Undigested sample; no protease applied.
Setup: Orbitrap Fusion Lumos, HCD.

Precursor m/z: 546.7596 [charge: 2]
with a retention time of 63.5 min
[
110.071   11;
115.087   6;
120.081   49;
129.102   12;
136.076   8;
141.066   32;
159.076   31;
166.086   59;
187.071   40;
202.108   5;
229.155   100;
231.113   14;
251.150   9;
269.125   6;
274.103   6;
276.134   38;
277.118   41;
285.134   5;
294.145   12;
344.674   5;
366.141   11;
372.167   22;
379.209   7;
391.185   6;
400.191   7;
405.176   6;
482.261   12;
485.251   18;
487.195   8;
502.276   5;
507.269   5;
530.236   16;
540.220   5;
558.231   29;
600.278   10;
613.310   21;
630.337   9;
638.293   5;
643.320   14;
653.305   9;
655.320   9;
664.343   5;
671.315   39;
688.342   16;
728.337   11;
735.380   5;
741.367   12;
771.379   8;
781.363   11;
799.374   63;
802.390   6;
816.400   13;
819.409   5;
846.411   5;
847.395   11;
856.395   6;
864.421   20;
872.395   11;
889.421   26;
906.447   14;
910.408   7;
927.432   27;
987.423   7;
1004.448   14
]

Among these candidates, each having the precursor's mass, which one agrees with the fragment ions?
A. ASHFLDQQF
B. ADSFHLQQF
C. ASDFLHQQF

Choose B, ADSFHLQQF.

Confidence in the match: confident
Marked peaks: b7 799.37, y1 166.09, imm(F) 120.08, y2-NH3 277.12, b2 187.07, b6 671.32, y2-H2O 276.13, a2 159.08, b5 558.23, b8 927.43, y7-NH3 889.42, int SFH 372.17, int SFHL 485.25, a5 530.24, a6 643.32, y8-NH3 1004.45, y7 906.45, y2 294.15, b7-H2O 781.36, imm(H) 110.07, y5-NH3 655.32, b6-H2O 653.31, int HL 251.15, a7 771.38, int DSFH 487.20, b7++ 400.19, int HLQ 379.21, b8-NH3 910.41, b3 274.10, b7-H2O++ 391.19, y3-NH3 405.18, y6-NH3 802.39, b5-H2O 540.22, y6 819.41, int FH 285.13, int HLQQ 507.27